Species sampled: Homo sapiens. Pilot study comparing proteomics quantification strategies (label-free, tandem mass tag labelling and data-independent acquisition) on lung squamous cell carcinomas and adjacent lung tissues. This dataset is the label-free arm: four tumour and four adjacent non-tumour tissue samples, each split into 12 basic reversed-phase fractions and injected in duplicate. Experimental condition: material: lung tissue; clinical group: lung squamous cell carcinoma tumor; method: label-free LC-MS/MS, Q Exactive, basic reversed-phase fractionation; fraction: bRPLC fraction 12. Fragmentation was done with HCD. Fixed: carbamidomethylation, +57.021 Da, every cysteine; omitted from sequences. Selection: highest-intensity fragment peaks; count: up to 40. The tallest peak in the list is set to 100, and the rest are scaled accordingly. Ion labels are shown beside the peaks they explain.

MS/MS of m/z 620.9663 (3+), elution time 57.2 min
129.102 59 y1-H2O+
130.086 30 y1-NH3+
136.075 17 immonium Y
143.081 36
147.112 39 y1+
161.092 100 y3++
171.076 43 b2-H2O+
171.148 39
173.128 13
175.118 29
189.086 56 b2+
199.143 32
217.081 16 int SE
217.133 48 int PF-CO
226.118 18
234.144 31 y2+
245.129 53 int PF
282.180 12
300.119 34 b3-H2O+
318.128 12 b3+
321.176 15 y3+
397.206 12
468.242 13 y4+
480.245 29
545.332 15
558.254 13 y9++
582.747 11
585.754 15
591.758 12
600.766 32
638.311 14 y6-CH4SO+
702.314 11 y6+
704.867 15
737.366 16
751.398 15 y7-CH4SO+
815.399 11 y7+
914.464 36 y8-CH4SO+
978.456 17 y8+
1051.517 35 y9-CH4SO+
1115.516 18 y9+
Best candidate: TSEAPFLHYLSM(+15.99)FSSK
How sure: 99%
Molecular formula: C85H125N19O26S
Monoisotopic mass: 1859.8764 Da
Share of listed intensity explained: 69%
Taxon: Homo sapiens
Neutral mass: 1859.877 Da
Order not fixed by the main ion series: T1-S2, A4-L7, S11-M12